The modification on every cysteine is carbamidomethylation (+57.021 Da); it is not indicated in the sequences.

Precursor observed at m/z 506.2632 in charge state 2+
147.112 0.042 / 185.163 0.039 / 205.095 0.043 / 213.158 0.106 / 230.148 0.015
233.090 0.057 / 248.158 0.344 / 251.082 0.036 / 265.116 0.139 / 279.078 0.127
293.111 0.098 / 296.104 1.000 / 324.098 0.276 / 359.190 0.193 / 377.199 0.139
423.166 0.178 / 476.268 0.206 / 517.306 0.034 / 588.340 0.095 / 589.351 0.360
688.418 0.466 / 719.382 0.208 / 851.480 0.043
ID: CYVLVETK 99%
Modified residues: only the fixed ones; Molecular formula: C45H74N10O14S; Calculated monoisotopic mass: 1010.5107 Da; Mass error: +1.2 ppm; Bonds covered: 7 of 7; Neutral mass: 1010.512 Da; Residues whose order the peaks leave open: none
Interpreted peaks:
147.112,y1
185.163,internal VL-CO
213.158,internal VL
230.148,y2-H2O
248.158,y2
296.104,a2
324.098,b2
359.190,y3-H2O
377.199,y3
423.166,b3
476.268,y4
589.351,y5
688.418,y6
851.480,y7

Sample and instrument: Ancient dental calculus from individuals of the western Eurasian steppe, from the Eneolithic to the Late Bronze Age, was analysed by shotgun palaeoproteomics. The aim was to detect dietary milk proteins and their animal source, and to test whether dairying began at the start of the Early Bronze Age. Each run is one individual's calculus extract. Experimental condition: organism: Homo sapiens; material: dental calculus (ancient). Protein cleavage by trypsin. Analysis was carried out on Q Exactive HF.